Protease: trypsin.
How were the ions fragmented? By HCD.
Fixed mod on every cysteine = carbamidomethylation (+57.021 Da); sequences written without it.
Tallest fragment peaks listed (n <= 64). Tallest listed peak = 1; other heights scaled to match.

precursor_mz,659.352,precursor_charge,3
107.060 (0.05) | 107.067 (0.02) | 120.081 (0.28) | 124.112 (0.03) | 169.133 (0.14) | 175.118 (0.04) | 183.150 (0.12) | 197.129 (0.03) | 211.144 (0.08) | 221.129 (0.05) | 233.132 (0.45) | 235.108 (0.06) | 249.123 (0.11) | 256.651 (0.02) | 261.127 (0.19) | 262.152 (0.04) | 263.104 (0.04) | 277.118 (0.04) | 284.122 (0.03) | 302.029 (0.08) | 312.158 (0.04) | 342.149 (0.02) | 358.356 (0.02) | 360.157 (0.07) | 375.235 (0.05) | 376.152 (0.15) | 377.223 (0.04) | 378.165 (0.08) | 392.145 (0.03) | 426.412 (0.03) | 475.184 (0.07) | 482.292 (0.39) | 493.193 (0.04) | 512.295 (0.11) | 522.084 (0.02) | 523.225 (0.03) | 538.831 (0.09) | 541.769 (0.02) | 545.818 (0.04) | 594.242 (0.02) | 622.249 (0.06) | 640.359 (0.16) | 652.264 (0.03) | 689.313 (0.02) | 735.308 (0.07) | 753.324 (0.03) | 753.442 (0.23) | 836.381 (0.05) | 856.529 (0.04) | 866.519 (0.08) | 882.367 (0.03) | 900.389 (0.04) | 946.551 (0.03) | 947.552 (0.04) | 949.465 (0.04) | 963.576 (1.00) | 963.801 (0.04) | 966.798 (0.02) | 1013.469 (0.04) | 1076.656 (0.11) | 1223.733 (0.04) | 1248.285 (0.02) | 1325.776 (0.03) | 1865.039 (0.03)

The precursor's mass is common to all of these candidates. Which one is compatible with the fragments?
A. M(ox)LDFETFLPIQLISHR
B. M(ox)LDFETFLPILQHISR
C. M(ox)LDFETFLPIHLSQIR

Selected: B, M(ox)LDFETFLPILQHISR. Count the b and y ions that match: 18 for A, 21 for B and 16 for C.

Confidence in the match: 99%
Fragment matches: F immonium at 120.081 | y_1 at 175.118 | int LP-CO at 183.150 | b_2-CH4SO at 197.129 | int LP at 211.144 | int TF-CO at 221.129 | a_2 at 233.132 | int DF-CO at 235.108 | int TF at 249.123 | y_4^2 at 256.651 | b_2 at 261.127 | y_2 at 262.152 | int DF at 263.104 | int FE at 277.118 | b_3-CH4SO at 312.158 | int FET-H2O at 360.157 | y_3 at 375.235 | b_3 at 376.152 | y_6^2 at 377.223 | int FET at 378.165 | int DFE at 392.145 | y_8^2 at 482.292 | int DFET at 493.193 | y_4 at 512.295 | b_4 at 523.225 | y_9^2 at 538.831 | y_5 at 640.359 | b_5 at 652.264 | b_6-CH4SO at 689.313 | b_6-H2O at 735.308 | b_6 at 753.324 | y_6 at 753.442 | b_7-CH4SO at 836.381 | y_7 at 866.519 | b_7-H2O at 882.367 | b_7 at 900.389 | y_8-NH3 at 946.551 | b_8-CH4SO at 949.465 | y_8 at 963.576 | b_8 at 1013.469 | y_9 at 1076.656 | y_10 at 1223.733